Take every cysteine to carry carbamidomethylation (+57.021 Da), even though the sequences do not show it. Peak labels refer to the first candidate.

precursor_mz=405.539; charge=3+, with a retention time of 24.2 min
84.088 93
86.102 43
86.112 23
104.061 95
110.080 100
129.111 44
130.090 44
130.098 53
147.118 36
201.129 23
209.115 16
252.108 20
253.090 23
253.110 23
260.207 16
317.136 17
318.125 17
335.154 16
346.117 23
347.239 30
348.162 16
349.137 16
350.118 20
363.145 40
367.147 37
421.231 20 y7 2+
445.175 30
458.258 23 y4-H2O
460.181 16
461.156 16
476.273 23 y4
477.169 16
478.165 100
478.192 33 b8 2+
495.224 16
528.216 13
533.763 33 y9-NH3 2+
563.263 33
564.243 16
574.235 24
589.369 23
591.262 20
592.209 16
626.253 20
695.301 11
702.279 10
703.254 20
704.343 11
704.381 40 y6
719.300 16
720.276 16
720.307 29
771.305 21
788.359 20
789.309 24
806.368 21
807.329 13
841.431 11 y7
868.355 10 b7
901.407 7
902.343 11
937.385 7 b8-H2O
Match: MQNHDLESIK
Match confidence: 0.90
Modified residues: none
Calculated mass: 1213.5761 Da
Cleavages seen: 5 of 9
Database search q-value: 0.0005
Observed mass: 1213.595 Da

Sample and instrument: Conditions of this sample: organism: Helicobacter pylori. enzyme=trypsin.